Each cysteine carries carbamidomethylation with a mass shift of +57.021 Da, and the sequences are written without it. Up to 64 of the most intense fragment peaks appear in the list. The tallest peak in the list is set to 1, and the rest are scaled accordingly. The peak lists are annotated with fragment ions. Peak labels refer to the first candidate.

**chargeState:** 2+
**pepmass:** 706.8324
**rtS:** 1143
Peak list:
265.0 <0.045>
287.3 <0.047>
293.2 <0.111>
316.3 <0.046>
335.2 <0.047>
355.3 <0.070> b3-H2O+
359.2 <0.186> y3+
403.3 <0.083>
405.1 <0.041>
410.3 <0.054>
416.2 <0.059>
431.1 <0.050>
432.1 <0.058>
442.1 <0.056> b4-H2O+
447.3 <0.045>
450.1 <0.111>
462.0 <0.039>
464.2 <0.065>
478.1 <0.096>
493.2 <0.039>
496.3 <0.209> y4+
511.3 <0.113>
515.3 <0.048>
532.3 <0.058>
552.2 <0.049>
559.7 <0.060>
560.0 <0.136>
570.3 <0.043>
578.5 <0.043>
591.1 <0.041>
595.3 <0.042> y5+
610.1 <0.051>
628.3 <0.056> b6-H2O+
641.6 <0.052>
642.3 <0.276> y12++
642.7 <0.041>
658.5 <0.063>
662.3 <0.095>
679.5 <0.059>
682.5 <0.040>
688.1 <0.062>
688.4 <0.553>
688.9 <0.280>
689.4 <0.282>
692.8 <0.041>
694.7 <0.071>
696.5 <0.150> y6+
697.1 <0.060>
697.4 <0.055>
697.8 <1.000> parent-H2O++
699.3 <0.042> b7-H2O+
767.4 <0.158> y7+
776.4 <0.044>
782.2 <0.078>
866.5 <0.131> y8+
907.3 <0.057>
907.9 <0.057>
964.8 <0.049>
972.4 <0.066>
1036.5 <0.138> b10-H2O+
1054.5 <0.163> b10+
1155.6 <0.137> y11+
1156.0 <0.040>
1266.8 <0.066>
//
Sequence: EQDSSVATVHPDK
Estimated confidence: 0.99
Elemental formula: C58H93N17O24
Error: -5.4 ppm
Bond coverage: 8 of 12
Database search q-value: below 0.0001
Source protein: Vesicle-fusing ATPase (AB1Y20_005178, A0AB34J5U5)
Observed mass: 1411.650 Da

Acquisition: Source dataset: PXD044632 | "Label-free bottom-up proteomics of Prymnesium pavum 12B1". The material is from Prymnesium parvum. Experimental condition: strain: 12B1; material: lyophilized cell pellet; extract: tryptic peptides (urea/SDS lysate). Peptides were produced with trypsin as the protease. The measurements used Orbitrap Fusion as the mass spectrometer and CID for fragmentation. MS2 resolution: low (0.5 m/z tolerance).